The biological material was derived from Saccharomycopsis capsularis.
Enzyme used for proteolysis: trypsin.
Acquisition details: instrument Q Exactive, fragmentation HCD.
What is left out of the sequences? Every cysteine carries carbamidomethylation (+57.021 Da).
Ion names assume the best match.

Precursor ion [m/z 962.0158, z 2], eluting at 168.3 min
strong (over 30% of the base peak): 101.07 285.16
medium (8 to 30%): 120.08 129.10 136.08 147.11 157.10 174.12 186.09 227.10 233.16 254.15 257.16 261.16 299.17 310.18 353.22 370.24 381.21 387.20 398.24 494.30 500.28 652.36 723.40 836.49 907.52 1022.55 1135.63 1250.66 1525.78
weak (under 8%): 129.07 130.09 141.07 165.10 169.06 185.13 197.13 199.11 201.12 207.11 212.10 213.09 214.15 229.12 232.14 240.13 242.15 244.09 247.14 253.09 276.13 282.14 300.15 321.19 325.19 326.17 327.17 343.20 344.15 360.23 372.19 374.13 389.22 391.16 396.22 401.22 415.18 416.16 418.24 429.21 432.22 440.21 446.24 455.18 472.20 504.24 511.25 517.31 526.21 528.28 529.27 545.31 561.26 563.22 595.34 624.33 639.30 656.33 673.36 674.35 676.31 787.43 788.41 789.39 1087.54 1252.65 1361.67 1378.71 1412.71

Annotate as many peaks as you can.
101.07: imm(Q), 120.08: imm(F), 129.07: AG internal, 129.10: a_2, 130.09: y_1-17, 136.08: imm(Y), 147.11: y_1, 157.10: b_2, 185.13: AL internal, 186.09: GQ internal, 201.12: DL-28 internal, 214.15: QL-28 internal, 229.12: DL internal, 233.16: LF-28 internal, 242.15: QL internal, 244.09: QD internal, 257.16: a_3, 261.16: LF internal, 276.13: FQ internal, 285.16: b_3, 299.17: GQL internal, 300.15: LDA internal, 310.18: y_2, 343.20: LAGT internal, 344.15: DLD internal, 370.24: a_4, 381.21: y_3, 389.22: QLF internal, 391.16: FQD internal, 398.24: b_4, 415.18: DLDA internal, 472.20: QDLD internal, 494.30: y_4, 504.24: LFQD internal, 517.31: a_5, 528.28: b_5-17, 545.31: b_5, 595.34: y_5, 652.36: y_6, 673.36: b_6, 723.40: y_7, 836.49: y_8, 907.52: y_9, 1022.55: y_10, 1087.54: b_10, 1135.63: y_11, 1250.66: y_12, 1361.67: y_13-17, 1378.71: y_13, 1412.71: b_14-17, 1525.78: y_14

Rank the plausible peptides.
VGQLFQDLDALAGTIAYK, probability 99%

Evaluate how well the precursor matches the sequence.
Theoretical m/z = 962.0147, thus error = +1.1 ppm.